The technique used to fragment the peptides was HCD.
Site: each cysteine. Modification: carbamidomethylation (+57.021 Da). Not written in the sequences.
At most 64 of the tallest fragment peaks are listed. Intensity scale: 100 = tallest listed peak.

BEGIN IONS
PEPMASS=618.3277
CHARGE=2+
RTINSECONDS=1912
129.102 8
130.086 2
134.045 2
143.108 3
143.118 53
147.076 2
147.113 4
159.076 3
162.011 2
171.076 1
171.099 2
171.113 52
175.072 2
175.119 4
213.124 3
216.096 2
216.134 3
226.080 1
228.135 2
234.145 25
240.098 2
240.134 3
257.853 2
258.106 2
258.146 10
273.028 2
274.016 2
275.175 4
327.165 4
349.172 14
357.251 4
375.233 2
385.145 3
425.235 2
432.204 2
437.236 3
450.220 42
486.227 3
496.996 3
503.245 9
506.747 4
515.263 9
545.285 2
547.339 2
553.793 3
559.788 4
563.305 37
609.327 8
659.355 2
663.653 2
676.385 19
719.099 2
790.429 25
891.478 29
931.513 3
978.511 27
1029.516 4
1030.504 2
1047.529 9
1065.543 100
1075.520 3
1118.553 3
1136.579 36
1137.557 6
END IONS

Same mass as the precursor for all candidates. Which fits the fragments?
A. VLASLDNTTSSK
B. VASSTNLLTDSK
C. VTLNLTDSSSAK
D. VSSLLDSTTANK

B. Counting the matched b and y ions gives 3 for A, 13 for B, 2 for C and 2 for D.

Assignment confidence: 0.99
Ion assignments: 129.102 [y1-H2O], 130.086 [y1-NH3], 143.118 [a2], 147.076 [SS-CO internal], 147.113 [y1], 159.076 [AS internal], 171.113 [b2], 175.072 [SS internal], 216.096 [TN internal], 216.134 [y2-H2O], 228.135 [NL internal], 234.145 [y2], 240.134 [b3-H2O], 258.146 [b3], 327.165 [b4-H2O], 349.172 [y3], 432.204 [y4-H2O], 437.236 [y8-H2O++], 450.220 [y4], 559.788 [y11-H2O++], 563.305 [y5], 609.327 [prec-H2O++], 659.355 [y6-NH3], 676.385 [y6], 790.429 [y7], 891.478 [y8], 978.511 [y9], 1047.529 [y10-H2O], 1065.543 [y10], 1136.579 [y11]